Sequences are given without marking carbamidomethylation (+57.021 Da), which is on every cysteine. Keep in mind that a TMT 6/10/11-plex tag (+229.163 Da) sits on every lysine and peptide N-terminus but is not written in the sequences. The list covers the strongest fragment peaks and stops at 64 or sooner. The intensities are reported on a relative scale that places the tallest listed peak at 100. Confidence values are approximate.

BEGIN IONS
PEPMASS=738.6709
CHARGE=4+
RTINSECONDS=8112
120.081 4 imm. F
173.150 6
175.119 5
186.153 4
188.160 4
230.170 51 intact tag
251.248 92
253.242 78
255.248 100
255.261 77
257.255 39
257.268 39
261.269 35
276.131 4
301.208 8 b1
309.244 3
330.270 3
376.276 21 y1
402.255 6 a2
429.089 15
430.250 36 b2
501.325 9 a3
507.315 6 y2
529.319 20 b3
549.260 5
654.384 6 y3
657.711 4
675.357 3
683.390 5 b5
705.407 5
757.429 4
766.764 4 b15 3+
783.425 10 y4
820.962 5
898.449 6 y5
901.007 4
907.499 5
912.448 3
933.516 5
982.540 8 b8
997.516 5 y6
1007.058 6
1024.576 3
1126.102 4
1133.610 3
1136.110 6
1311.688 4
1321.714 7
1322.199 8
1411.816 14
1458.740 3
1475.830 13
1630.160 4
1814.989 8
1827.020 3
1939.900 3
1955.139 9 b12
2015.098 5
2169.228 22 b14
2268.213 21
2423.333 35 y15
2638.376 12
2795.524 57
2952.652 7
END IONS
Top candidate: AEVPGLADKKEEVDEFMK, confident, 99%
Modified residues: only the fixed ones; Elemental formula: C121[13C]16H223N25[15N]4O39S; Monoisotopic mass: 2950.6497 Da; Intensity explained: 27%; Protein match: Protein S100 (A0A3Q2DJY3); Residues: 39-56

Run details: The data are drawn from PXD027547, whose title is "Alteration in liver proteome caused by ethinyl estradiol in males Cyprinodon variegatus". Biological source: Cyprinodon variegatus. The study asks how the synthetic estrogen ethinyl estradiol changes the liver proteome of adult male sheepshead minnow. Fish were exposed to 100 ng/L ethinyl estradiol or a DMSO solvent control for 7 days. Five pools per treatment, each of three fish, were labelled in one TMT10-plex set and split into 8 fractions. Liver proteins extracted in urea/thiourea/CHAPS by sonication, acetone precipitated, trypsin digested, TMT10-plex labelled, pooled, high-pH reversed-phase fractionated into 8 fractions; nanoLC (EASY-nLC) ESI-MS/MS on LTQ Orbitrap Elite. Protease used: trypsin. Instrument of acquisition: LTQ Orbitrap Elite.